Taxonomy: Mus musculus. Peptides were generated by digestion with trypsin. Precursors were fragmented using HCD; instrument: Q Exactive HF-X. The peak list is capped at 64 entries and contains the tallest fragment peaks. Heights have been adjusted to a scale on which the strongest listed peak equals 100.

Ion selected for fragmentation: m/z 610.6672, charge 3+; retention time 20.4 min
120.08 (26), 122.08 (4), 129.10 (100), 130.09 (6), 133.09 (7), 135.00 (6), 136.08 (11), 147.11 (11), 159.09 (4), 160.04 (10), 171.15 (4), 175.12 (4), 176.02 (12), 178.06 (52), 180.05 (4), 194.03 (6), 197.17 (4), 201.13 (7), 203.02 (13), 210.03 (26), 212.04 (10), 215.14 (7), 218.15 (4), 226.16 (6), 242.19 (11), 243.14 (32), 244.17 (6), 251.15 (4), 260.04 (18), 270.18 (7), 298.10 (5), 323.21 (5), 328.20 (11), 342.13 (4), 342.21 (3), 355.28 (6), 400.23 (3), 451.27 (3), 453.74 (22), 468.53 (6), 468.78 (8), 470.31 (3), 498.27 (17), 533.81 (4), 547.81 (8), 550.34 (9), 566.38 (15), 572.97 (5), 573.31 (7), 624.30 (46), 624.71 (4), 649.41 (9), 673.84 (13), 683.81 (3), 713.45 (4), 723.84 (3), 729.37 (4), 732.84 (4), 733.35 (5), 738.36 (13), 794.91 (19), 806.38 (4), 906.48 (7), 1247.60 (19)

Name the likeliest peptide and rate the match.
IKLEVPEDLRQMC(+57.02)AK (90%)

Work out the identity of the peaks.
129.10 = y1-18, 130.09 = y1-17, 147.11 = y1, 201.13 = y2-17, 218.15 = y2, 242.19 = b2, 342.13 = int(PED), 342.21 = int(LEV), 355.28 = b3, 453.74 = y7^2, 572.97 = y14^3, 573.31 = y14^3 M+1, 624.30 = y10^2, 673.84 = y11^2, 738.36 = y12^2, 794.91 = y13^2, 906.48 = y7, 1247.60 = y10